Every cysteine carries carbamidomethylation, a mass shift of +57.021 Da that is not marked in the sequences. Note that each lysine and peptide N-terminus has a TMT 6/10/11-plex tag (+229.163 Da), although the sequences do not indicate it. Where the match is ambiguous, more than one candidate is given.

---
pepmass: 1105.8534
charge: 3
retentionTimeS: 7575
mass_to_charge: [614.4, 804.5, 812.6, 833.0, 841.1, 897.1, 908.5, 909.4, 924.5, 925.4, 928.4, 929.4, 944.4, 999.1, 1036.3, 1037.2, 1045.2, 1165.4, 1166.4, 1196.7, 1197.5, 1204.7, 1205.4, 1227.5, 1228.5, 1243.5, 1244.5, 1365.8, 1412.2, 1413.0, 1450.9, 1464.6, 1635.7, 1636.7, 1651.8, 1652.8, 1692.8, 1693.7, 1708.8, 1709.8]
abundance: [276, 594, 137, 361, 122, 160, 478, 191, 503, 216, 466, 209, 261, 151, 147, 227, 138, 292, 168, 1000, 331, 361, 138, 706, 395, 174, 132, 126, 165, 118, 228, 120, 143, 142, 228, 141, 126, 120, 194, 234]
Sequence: GLP[Oxidation]GP[Oxidation]P[Oxidation]GAP[Oxidation]GPQGFQGPPGEP[Oxidation]GEPGGSGP[Oxidation]MGPR, 0.10; alternatively GLP[Oxidation]GP[Oxidation]P[Oxidation]GAPGP[Oxidation]QGFQGPPGEP[Oxidation]GEP[Oxidation]GGSGPMGPR, 0.10; alternatively GLP[Oxidation]GPP[Oxidation]GAP[Oxidation]GP[Oxidation]QGFQGPPGEP[Oxidation]GEPGGSGP[Oxidation]MGPR, 0.10
Annotated peaks, taking the likeliest candidate: y13++ 614.4, y17++ 804.5, y18++ 833.0, y19++ 897.1, b8 924.5, b8 13C 925.4, y10 928.4, y10 13C 929.4, y21++ 999.1, b20++ 1045.2, y25++ 1196.7, y13 1227.5, y13 13C 1228.5, b24++ 1243.5, b15 1651.8, b15 13C 1652.8, b16 1708.8, b16 13C 1709.8

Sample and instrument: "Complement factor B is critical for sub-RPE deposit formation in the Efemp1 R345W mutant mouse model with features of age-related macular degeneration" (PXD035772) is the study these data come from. This sample is of Mus musculus origin. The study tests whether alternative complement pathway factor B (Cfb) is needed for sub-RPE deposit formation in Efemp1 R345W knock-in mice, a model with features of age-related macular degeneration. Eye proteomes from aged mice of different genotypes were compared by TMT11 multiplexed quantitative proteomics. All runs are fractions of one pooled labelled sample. Protease used: trypsin. How were the spectra acquired? On Orbitrap Fusion Lumos, using CID. MS2 resolution: low (0.5 m/z tolerance).